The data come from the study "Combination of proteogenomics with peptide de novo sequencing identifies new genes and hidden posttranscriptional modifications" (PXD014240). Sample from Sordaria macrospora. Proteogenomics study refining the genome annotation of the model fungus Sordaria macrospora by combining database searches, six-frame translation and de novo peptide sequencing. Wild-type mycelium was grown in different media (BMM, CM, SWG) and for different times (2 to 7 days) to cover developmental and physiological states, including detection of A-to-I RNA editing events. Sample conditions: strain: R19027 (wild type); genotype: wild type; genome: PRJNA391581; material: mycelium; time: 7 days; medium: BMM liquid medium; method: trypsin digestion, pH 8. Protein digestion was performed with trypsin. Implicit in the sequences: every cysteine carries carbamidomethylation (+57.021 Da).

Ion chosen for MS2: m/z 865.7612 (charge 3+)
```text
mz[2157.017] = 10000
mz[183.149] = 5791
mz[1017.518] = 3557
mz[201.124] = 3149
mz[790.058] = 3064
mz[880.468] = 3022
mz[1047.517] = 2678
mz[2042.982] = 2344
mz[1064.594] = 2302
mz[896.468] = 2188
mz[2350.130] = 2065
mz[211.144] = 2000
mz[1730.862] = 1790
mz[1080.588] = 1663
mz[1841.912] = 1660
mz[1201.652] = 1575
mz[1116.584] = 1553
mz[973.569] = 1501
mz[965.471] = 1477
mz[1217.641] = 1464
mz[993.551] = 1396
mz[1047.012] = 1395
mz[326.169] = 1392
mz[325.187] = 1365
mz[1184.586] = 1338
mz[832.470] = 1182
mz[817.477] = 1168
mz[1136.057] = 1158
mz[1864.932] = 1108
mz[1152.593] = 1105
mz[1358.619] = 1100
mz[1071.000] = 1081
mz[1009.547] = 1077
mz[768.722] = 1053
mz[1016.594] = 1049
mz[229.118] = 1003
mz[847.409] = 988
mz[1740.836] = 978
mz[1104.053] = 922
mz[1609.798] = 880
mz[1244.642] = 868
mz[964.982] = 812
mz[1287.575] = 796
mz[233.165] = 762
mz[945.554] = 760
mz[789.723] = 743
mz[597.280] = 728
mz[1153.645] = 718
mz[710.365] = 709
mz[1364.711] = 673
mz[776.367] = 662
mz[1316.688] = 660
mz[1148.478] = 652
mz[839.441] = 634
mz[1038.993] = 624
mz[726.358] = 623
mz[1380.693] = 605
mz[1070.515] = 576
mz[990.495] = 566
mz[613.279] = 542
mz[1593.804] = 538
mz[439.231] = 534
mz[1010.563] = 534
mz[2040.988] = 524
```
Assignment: DLPINNSTMTQYHAIGLLYQM[+15.9949]R (70%); else DLPINNSTM[+15.9949]TQYHAIGLLYQMR (25%)
Neutral mass: 2594.262 Da
Assigned peaks (top candidate):
613.28: y4+
726.36: y5+
839.44: y6+
896.47: y7+
1009.55: y8+
1080.59: y9+
1217.64: y10+
1380.69: y11+
1609.80: y13+
1740.84: y14+
1841.91: y15+
964.98: y16++
2042.98: y17+
2157.02: y18+
789.72: y20+++
229.12: b2+
326.17: b3+
832.47: y7-CH4SO+
945.55: y8-CH4SO+
1153.65: y10-CH4SO+
1864.93: y16-CH4SO+
1070.52: y18-NH3++
2350.13: y20-NH3+
201.12: a2+
325.19: int PIN
439.23: int PINN
Probably mixed in: LANSTQVGLAGYFFSR, charge 2, m/z 865.95; its peaks: y6+ 776.37, y7+ 847.41, y9+ 1017.52, y10+ 1116.58, y11+ 1244.64